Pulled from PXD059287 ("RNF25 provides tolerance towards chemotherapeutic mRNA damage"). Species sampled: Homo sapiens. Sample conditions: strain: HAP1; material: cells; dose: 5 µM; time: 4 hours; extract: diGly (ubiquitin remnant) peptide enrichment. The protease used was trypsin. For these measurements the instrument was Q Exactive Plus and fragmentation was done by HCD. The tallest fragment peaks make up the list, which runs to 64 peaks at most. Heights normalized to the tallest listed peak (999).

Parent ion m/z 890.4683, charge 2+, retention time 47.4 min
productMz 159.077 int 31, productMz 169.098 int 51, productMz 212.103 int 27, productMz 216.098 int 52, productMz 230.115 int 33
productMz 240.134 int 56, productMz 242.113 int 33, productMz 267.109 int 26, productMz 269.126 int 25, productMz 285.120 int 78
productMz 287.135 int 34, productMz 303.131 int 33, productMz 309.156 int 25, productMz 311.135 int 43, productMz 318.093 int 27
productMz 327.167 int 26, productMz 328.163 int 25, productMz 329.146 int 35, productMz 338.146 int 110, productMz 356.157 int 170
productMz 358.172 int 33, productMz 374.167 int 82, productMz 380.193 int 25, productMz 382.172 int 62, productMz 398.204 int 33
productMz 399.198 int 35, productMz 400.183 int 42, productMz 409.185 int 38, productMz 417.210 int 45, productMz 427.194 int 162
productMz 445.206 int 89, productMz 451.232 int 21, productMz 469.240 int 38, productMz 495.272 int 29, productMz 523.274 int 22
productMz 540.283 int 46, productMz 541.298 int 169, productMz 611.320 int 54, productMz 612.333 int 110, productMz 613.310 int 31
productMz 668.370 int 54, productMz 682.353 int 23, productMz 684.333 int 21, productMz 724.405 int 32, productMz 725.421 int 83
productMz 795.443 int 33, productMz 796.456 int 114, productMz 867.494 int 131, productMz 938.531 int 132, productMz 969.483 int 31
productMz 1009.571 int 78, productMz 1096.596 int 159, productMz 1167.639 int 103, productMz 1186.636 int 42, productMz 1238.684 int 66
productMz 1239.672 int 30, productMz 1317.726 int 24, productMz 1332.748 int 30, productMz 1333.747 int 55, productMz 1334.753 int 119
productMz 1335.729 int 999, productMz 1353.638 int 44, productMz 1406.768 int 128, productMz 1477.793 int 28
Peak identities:
| m/z | ion |
|---|---|
| 541.30 | y_5 |
| 612.33 | y_6 +A |
| 725.42 | y_7 +L |
| 796.46 | y_8 +A |
| 867.49 | y_9 +A |
| 938.53 | y_10 +A |
| 1009.57 | y_11 +A |
| 1096.60 | y_12 +S |
| 1167.64 | y_13 +A |
| 1238.68 | y_14 +A |
| 1335.73 | y_15 +P |
| 668.37 | y_15 2+ |
| 1406.77 | y_16 +A |
| 1477.79 | y_17 +A |
| 216.10 | b_3 +SGA |
| 303.13 | b_4 +S |
| 374.17 | b_5 +A |
| 445.21 | b_6 +A |
| 684.33 | b_9 +PAA |
| 1317.73 | y_15-H2O |
| 285.12 | b_4-H2O |
| 356.16 | b_5-H2O |
| 427.19 | b_6-H2O |
| 417.21 | a_6 |
| 159.08 | int. AS |
| 169.10 | int. AP |
| 212.10 | int. ASA-H2O |
| 230.12 | int. ASA |
| 240.13 | int. AAP |
| 287.14 | int. GASA |
| 327.17 | int. SAAP |
| 398.20 | int. PAASA |
| 469.24 | int. PAASAA |
Match: SGASAAPAASAAAALAPSATR[+10.0083]
Assignment confidence: 99%
PTMs: a heavy SILAC label on R21; Precursor mass error: +3.9 ppm; Explained intensity: 74%; Organism: Homo sapiens; Precursor neutral mass: 1778.922 Da